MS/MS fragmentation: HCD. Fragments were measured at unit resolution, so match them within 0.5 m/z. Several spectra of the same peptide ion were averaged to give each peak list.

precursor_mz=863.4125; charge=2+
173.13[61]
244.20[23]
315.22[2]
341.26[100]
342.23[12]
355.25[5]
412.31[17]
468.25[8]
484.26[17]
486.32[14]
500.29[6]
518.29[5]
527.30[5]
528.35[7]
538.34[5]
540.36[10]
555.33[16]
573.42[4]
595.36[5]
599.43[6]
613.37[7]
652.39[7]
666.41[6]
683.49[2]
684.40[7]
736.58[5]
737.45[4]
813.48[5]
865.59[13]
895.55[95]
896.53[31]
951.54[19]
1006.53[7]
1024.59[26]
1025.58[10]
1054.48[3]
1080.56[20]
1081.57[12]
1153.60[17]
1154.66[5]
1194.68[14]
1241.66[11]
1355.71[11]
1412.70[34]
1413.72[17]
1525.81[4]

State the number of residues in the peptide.
16 residues.

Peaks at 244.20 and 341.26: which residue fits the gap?
It works out to 97.06, which fits proline (P) (residue mass 97.05).

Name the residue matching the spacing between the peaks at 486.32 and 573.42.
Measured gap 87.10 versus residue mass 87.03: a match to serine (S).

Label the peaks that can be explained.
a2 173.13
y2 244.20
y3 341.26
y4 412.31
b5-H2O 468.25
b5 486.32
y5 540.36
b6-H2O 555.33
b6 573.42
y6-NH3 652.39
b7-H2O 684.40
b8-H2O 813.48
y8 895.55
y8 13C 896.53
y9-H2O 1006.53
y9 1024.59
y9 13C 1025.58
y10 1153.60
y10 13C 1154.66
y12 1355.71
y13 1412.70
y13 13C 1413.72
y14 1525.81

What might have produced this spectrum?
1. SLLGDSEEPEEQAPPK 0.99

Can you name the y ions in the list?
y2, y3, y4, y5, y8, y9, y10, y12, y13 and y14.

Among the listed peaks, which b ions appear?
b5 and b6.